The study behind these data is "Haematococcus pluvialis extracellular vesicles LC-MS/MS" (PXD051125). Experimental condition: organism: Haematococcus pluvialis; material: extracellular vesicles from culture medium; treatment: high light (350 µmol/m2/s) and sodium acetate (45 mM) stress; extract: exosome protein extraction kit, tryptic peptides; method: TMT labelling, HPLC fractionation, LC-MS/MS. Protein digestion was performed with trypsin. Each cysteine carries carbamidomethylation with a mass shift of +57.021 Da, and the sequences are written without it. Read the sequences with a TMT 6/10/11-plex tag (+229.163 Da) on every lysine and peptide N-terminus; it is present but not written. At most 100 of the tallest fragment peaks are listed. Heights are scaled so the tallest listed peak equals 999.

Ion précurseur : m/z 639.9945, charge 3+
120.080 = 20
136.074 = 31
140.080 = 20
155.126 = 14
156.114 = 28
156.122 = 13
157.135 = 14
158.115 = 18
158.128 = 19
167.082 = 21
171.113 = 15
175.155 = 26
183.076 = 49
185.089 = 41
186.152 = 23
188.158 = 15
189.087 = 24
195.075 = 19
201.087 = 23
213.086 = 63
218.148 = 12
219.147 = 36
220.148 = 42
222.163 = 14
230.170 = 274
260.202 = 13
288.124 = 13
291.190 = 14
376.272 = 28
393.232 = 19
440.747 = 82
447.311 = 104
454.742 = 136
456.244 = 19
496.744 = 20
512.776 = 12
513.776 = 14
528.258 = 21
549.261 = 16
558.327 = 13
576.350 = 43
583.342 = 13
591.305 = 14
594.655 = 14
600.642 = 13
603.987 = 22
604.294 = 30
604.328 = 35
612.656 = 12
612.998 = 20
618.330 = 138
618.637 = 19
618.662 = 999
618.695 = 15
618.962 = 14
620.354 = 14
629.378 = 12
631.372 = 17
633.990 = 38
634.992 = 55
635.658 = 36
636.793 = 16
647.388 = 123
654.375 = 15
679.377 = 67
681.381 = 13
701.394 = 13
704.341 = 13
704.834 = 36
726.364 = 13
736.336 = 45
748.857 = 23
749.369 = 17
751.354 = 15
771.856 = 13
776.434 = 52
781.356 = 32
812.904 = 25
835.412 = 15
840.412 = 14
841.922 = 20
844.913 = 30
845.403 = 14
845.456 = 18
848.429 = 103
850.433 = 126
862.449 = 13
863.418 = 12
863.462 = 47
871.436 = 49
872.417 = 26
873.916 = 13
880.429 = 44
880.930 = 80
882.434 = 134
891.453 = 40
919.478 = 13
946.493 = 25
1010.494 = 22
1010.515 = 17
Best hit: YFRPDM(ox)SEAEAK (prob. 0.99)
Modified residues: oxidation on M6; Molecular formula: C79[13C]8H134N18[15N]2O26S; Calculated mass: 1916.9708 Da; Bonds covered: 8 of 11; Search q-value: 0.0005; Observed mass: 1916.962 Da
Peak annotations: 376.272 y1, 447.311 y2, 576.350 y3, 647.388 y4, 776.434 y5, 863.462 y6, 1010.494 y7, 393.232 b1, 454.742 b5 2+, 528.258 b6 2+, 736.336 b10 2+, 771.856 b11 2+, 629.378 y4-H2O, 845.456 y6-H2O, 946.493 y7-CH4SO, 496.744 y7-H2O 2+, 679.377 b3-NH3, 891.453 b5-NH3, 618.662 p-CH4SO 3+, 633.990 p-H2O 3+, 120.080 F immonium, 136.074 Y immonium, 230.170 whole tag